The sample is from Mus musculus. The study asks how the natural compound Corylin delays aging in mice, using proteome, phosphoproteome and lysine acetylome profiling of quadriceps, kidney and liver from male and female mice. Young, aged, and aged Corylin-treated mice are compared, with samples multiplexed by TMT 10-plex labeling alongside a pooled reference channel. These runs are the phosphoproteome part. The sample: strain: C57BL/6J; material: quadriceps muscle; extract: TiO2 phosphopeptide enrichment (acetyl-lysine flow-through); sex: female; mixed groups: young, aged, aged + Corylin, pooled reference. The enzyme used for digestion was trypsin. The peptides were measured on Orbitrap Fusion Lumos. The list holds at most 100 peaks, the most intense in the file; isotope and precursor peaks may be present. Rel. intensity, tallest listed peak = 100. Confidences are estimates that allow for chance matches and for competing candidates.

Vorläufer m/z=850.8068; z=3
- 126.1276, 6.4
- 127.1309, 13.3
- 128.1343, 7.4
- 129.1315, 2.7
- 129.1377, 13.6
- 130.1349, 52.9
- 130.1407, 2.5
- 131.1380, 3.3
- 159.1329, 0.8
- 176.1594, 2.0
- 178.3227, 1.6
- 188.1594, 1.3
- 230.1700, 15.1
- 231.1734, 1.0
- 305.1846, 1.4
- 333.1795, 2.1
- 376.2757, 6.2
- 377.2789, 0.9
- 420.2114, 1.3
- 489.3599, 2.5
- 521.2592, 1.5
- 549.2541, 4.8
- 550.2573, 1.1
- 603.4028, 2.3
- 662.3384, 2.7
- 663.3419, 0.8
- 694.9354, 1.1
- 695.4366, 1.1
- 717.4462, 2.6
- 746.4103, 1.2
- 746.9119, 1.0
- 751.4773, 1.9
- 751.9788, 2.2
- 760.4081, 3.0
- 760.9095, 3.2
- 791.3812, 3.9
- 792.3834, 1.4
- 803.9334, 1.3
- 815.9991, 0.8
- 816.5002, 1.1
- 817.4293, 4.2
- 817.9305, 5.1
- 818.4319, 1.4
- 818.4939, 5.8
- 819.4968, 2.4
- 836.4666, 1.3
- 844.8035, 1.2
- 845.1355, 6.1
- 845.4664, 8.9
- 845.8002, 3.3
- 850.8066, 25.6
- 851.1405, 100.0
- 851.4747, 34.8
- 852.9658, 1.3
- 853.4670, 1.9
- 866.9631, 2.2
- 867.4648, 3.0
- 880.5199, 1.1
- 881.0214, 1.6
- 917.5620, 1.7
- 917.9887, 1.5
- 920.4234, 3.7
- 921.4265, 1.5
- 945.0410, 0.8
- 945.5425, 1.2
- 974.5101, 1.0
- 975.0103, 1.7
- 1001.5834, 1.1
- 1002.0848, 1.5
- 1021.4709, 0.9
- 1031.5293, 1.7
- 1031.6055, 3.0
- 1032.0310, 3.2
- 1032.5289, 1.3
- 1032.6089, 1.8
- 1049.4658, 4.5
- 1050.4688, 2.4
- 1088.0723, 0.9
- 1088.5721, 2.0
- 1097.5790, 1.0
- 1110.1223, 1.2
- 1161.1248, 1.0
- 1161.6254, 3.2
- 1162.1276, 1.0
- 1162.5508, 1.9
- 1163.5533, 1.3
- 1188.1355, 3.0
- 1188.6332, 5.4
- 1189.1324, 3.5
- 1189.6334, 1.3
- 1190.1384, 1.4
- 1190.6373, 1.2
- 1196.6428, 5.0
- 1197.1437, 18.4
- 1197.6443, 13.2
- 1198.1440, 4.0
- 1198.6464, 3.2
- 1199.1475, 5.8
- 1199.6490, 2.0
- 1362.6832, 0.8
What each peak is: 376.2757: y(1) +K[+229.1629], 489.3599: y(2) +L, 603.4028: y(3) +N, 717.4462: y(4) +N, 818.4939: y(5) +T, 917.5620: y(6) +V, 1031.6055: y(7) +N, 694.9354: y(8)++ +K[+229.1629], 751.4773: y(9)++ +L, 815.9991: y(10)++ +E, 880.5199: y(11)++ +E, 945.0410: y(12)++ +E, 1001.5834: y(13)++ +L, 333.1795: b(1) +[+229.1629]-C, 420.2114: b(2) +S, 549.2541: b(3) +E, 662.3384: b(4) +L, 791.3812: b(5) +E, 920.4234: b(6) +E, 1049.4658: b(7) +E, 1162.5508: b(8) +L, 760.4081: b(9)++ +K[+229.1629], 817.4293: b(10)++ +N, 866.9631: b(11)++ +V, 974.5101: b(13)++ +TN, 1031.5293: b(14)++ +N, 1088.0723: b(15)++ +L, 305.1846: a(1), 521.2592: a(3), 1021.4709: a(7), 844.8035: parent-H2O+++, 845.1355: parent-NH3+++, 850.8066: parent+++, 230.1700: whole tag, 126.1276: reporter ion, 127.1309: reporter ion, 128.1343: reporter ion, 129.1315: reporter ion, 129.1377: reporter ion, 130.1349: reporter ion, 130.1407: reporter ion, 131.1380: reporter ion, 231.1734: whole tag isotope, 377.2789: y(1) isotope, 550.2573: b(3) isotope, 663.3419: b(4) isotope, 695.4366: y(8)++ isotope, 751.9788: y(9)++ isotope, 760.9095: b(9)++ isotope, 792.3834: b(5) isotope, 816.5002: y(10)++ isotope, 817.9305: b(10)++ isotope, 818.4319: b(10)++ 2nd isotope, 819.4968: y(5) isotope, 845.4664: parent-NH3+++ isotope, 845.8002: parent-NH3+++ 2nd isotope, 867.4648: b(11)++ isotope, 881.0214: y(11)++ isotope, 921.4265: b(6) isotope, 945.5425: y(12)++ isotope, 975.0103: b(13)++ isotope, 1002.0848: y(13)++ isotope, 1032.0310: b(14)++ isotope, 1032.5289: b(14)++ 2nd isotope, 1032.6089: y(7) isotope, 1050.4688: b(7) isotope, 1088.5721: b(15)++ isotope, 1163.5533: b(8) isotope
Proposed sequence: [+229.1629]-CSELEEELK[+229.1629]NVTNNLK[+229.1629]
Estimated confidence: very high
Not ruled out: none
Calculated mass: 2549.3979 Da | Bond coverage: 15 of 15 | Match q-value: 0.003 | Protein: Tropomyosin alpha-3 chain (Tpm3, P21107) | Precursor neutral mass: 2549.399 Da | Order not fixed by the main ion series: none